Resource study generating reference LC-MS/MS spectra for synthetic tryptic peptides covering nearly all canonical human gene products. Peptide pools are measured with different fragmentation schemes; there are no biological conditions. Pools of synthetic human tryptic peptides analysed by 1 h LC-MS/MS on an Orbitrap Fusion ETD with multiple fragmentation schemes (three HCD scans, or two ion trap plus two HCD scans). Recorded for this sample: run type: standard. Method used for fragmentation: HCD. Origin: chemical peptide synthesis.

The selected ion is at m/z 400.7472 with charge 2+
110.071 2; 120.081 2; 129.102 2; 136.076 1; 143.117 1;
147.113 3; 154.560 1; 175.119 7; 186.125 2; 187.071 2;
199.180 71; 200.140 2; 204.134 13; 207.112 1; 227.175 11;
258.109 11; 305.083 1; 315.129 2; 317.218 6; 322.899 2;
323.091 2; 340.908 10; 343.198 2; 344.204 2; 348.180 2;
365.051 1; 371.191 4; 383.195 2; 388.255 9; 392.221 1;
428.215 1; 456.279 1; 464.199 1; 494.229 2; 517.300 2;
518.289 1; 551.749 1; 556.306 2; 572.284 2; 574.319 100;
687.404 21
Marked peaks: 147.113 = y1; 204.134 = y2; 317.218 = y3; 388.255 = y4; 517.300 = y5; 574.319 = y6; 687.404 = y7; 344.204 = y7(2+); 227.175 = b2; 129.102 = y1-H2O; 186.125 = y2-H2O; 556.306 = y6-H2O; 199.180 = a2; 187.071 = int GE; 258.109 = int GEA; 371.191 = int IGEA
Proposed peptides:
1. LIGEALGK - almost certain
Calculated monoisotopic mass: 799.4804 Da
Precursor mass error: -0.6 ppm
Matched intensity: 83%
Measured neutral mass: 799.480 Da